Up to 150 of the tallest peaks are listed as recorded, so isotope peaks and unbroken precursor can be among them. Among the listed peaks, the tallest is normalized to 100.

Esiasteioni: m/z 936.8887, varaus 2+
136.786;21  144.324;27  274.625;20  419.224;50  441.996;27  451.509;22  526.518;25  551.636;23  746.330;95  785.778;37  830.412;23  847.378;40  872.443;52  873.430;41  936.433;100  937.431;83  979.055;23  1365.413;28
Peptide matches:
  SSTFDNSATDTPDDGNTK (prob. 60%)
  another sequence or form (prob. 40%)
Marked peaks: y4 = 419.224; y7 = 746.330; y8 = 847.378

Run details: Sample organism: Sparus aurata. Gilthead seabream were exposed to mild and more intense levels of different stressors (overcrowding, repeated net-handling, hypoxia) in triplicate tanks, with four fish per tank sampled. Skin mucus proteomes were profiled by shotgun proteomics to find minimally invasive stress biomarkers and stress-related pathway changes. The sample: material: skin mucus; treatment: hypoxia. Enzyme used for proteolysis: trypsin. Measured on Q Exactive.